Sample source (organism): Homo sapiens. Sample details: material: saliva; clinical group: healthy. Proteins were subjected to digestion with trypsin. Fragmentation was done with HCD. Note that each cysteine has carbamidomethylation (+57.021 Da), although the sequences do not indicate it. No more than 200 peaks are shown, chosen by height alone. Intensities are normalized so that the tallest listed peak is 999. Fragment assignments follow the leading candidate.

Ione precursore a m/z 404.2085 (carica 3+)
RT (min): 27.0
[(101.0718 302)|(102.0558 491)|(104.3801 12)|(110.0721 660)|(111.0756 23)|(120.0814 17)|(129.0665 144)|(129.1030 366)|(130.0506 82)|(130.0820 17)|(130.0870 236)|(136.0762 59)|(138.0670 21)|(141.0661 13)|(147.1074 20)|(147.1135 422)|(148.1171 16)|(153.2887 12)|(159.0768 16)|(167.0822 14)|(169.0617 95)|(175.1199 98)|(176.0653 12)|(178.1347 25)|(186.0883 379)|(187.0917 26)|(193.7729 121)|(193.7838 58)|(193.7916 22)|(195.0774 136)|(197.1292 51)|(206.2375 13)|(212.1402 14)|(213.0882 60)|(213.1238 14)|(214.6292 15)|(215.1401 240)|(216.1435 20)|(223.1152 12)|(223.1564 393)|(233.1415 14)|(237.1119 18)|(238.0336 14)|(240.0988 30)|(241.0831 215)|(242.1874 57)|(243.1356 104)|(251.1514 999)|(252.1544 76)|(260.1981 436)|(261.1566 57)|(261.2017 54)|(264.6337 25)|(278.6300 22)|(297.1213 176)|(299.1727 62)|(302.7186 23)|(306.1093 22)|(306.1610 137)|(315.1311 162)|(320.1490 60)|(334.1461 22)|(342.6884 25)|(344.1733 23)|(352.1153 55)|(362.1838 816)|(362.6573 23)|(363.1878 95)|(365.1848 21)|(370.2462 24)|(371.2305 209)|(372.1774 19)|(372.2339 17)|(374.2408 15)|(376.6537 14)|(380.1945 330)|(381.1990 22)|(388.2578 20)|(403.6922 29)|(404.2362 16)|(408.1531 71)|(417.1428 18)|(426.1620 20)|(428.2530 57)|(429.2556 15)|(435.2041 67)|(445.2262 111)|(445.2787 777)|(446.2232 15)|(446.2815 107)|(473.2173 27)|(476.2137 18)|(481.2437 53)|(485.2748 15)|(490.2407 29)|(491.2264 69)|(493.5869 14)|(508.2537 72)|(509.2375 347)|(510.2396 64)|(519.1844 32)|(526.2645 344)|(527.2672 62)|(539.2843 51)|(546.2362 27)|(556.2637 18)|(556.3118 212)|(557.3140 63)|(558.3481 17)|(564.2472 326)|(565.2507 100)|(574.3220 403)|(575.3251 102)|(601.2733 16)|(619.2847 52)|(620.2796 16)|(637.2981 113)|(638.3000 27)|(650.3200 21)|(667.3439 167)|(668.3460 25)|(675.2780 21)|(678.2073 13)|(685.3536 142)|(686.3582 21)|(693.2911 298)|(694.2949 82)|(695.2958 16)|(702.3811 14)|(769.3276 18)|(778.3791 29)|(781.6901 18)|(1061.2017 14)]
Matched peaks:
- 147.1135: y1 +K
- 260.1981: y2 +L
- 388.2578: y3 +Q
- 445.2787: y4 +G
- 574.3220: y5 +E
- 702.3811: y6 +Q
- 251.1514: b2 +HL
- 380.1945: b3 +E
- 509.2375: b4 +E
- 637.2981: b5 +Q
- 476.2137: b8^2 +EGQ
- 129.1030: y1-18
- 130.0870: y1-17
- 242.1874: y2-18
- 370.2462: y3-18
- 371.2305: y3-17
- 428.2530: y4-17
- 214.6292: y4-17^2
- 556.3118: y5-18
- 685.3536: y6-17
- 342.6884: y6-18^2
- 233.1415: b2-18
- 362.1838: b3-18
- 491.2264: b4-18
- 619.2847: b5-18
- 223.1564: a2
- 481.2437: a4
- 186.0883: internal GQ
- 215.1401: internal LE-28
- 243.1356: internal LE
- 297.1213: internal QEG-18
- 299.1727: internal GQL
- 315.1311: internal QEG
- 372.1774: internal LEE
- 101.0718: immonium Q
- 102.0558: immonium E
- 110.0721: immonium H
- 111.0756: immonium H iso1
- 148.1171: y1 iso1
- 187.0917: internal GQ iso1
- 216.1435: internal LE-28 iso1
- 252.1544: b2 iso1
- 261.2017: y2 iso1
- 363.1878: b3-18 iso1
- 372.2339: y3-17 iso1
- 381.1990: b3 iso1
- 429.2556: y4-17 iso1
- 446.2815: y4 iso1
- 510.2396: b4 iso1
- 557.3140: y5-18 iso1
- 575.3251: y5 iso1
- 638.3000: b5 iso1
- 686.3582: y6-17 iso1
Rank 1: HLEEQEGQLK
Reliability: moderate, 70%
Next best: HLEQ(+0.98)QEGQLK (very low, 20%)
Another sequence also explains some of the peaks.